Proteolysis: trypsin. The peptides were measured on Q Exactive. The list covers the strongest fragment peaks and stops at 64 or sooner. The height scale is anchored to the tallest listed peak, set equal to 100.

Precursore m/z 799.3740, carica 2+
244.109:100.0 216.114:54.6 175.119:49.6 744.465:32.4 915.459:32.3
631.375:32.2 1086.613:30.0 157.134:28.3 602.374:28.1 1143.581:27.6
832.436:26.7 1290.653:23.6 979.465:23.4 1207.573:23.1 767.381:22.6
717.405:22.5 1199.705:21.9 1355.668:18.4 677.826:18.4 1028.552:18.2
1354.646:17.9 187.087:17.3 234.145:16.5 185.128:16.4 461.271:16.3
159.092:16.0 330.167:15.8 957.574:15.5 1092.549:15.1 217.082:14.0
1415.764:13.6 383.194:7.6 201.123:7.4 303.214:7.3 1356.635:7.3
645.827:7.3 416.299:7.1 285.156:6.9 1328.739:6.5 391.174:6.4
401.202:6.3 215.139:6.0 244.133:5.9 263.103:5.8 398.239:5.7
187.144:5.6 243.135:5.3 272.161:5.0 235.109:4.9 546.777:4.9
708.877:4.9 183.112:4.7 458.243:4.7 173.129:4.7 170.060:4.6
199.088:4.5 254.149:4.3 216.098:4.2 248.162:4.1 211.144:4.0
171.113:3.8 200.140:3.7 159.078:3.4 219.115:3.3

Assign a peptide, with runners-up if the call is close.
GWFDLM(+15.99)DDWLKR
ID confidence: near certain, 99%
Other contenders: none found

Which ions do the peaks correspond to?
m/z 175.119: y1
m/z 303.214: y2
m/z 416.299: y3
m/z 602.374: y4
m/z 717.405: y5
m/z 832.436: y6
m/z 979.465: y7
m/z 1092.549: y8
m/z 546.777: y8^2
m/z 1207.573: y9
m/z 1354.646: y10
m/z 677.826: y10^2
m/z 244.109: b2
m/z 391.174: b3
m/z 1028.552: y8-64
m/z 1143.581: y9-64
m/z 1290.653: y10-64
m/z 645.827: y10-64^2
m/z 216.114: a2
m/z 767.381: parent-64^2
m/z 235.109: int. FD-28
m/z 263.103: int. FD
m/z 159.092: imm. W

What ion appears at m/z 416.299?
The identity of the m/z 416.299 peak is y3: the last 3 residues (LKR), charge 1+.

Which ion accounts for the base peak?
mz=244.109; ion=b2; description=the first 2 residues (GW), charge 1+

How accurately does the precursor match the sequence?
Taking 799.3770 as the calculated m/z, the error equals -3.8 ppm.